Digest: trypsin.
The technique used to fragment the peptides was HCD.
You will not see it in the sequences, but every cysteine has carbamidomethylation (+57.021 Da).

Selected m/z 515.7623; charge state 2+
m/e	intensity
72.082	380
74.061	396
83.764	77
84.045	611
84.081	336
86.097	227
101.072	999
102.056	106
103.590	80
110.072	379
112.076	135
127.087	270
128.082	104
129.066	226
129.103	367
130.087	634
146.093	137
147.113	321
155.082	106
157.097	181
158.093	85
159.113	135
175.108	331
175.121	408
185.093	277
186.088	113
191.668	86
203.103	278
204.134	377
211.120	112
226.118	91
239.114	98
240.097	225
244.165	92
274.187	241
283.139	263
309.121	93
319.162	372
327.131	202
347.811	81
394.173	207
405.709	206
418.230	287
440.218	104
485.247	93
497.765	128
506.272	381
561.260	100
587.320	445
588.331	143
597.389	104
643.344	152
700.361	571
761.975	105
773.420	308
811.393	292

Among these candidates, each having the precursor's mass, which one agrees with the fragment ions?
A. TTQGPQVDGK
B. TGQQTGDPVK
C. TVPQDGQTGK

Choose A, TTQGPQVDGK. b and y ions that find a matching peak: 7 for A, 1 for B and 2 for C.

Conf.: near certain, 99%
Assignments: y1 (147.113); y2 (204.134); y3 (319.162); y4 (418.230); y6 (643.344); y7 (700.361); b2 (203.103); y1-H2O (129.103); y1-NH3 (130.087); y8-NH3 (811.393); y8-H2O^2+ (405.709); b2-H2O (185.093); a1 (74.061); a2 (175.108); int(QGP) (283.139); int(PQVD) (440.218); immonium V (72.082); immonium Q-NH3 (84.045); immonium K-NH3 (84.081); immonium Q (101.072)